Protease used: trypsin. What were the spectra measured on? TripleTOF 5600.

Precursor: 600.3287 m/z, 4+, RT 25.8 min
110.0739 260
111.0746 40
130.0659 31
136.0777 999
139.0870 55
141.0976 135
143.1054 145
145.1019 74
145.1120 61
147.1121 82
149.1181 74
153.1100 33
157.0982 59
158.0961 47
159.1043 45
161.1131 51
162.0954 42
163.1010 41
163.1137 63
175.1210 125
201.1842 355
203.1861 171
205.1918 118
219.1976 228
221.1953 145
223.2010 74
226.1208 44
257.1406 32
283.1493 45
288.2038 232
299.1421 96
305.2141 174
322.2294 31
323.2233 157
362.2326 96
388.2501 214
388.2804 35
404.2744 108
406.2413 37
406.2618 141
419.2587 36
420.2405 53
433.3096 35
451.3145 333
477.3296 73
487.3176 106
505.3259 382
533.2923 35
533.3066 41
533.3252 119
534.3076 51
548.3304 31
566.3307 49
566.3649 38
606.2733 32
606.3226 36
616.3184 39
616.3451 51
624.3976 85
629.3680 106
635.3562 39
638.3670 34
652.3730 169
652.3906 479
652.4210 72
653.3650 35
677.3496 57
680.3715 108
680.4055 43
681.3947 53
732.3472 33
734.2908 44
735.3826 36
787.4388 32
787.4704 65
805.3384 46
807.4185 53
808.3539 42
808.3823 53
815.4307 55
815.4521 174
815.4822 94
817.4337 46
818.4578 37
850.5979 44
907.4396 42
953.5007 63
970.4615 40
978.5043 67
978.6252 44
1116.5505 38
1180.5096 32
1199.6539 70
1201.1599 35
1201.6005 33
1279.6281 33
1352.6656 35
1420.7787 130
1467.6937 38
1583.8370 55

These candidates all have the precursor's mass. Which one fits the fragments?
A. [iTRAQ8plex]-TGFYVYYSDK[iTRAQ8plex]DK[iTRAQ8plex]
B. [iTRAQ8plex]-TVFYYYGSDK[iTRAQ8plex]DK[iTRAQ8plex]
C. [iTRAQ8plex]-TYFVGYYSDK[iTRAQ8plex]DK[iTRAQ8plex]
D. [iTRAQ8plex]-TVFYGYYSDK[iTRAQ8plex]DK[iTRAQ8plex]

Candidate B.

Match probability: 0.99
Ions assigned: 136.0777 is imm Y, 406.2618 is b1, 451.3145 is y1, 477.3296 is a2, 487.3176 is b2-H2O, 505.3259 is b2, 548.3304 is y2-H2O, 624.3976 is a3, 629.3680 is y6^2, 652.3906 is b3, 815.4521 is b4, 978.5043 is b5, 1199.6539 is prec^2, 1420.7787 is y7, 1583.8370 is y8